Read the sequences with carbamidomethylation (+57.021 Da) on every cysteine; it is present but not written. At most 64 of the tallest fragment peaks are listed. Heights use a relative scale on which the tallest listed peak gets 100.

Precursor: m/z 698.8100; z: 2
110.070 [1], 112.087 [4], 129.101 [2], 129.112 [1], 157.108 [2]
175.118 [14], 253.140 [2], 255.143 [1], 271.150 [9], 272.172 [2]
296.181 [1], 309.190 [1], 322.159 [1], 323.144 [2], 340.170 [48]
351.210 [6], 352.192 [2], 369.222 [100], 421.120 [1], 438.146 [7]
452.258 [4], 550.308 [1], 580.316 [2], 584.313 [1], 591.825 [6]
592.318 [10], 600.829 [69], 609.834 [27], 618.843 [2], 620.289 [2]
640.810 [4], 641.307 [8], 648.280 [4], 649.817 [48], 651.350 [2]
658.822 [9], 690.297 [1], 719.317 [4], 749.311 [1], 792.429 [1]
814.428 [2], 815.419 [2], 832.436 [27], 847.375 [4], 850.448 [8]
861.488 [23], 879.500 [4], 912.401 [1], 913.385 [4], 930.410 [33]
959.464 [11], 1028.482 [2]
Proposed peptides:
1) RNS[Phospho]PLAQT[Phospho]PPR [0.99]
Mods: phosphorylation on S3 and phosphorylation on T8
Formula: C52H91N19O22P2
Calculated monoisotopic mass: 1395.6061 Da
Precursor error: -0.5 ppm
Matched intensity: 63%
Measured neutral mass: 1395.605 Da
Stretches of unproven order: R1-N2, P4-L5
Assignments: y1 = 175.118, y2 = 272.172, y3 = 369.222, y8 = 959.464, b2 = 271.150, b3 = 438.146, b5 = 648.280, b6 = 719.317, b7 = 847.375, y1-H2O = 157.108, y2-NH3 = 255.143, y3-H2O = 351.210, y3-NH3 = 352.192, y4-H3PO4 = 452.258, y5-H3PO4 = 580.316, y6-H3PO4 = 651.350, y8-H3PO4 = 861.488, y9-H3PO4 = 1028.482, b2-H2O = 253.140, b3-H3PO4 = 340.170, b3-NH3 = 421.120, b5-H3PO4 = 550.308, b8-H3PO4 = 930.410, a1 = 129.112, a5 = 620.289, parent-H3PO4++ = 649.817, parent-NH3++ = 690.297, imm. R-NH3 = 112.087

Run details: Sample species: Xenopus tropicalis. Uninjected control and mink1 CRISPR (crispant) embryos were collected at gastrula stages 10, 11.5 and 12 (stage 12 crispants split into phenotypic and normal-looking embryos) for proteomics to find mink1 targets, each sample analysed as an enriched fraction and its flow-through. The sample: material: whole embryo lysate, soluble fraction; genotype: mink1 crispant; treatment: Cas9 with mink1 sgRNA injection; time: stage 11.5. Spectra from LTQ Orbitrap Elite.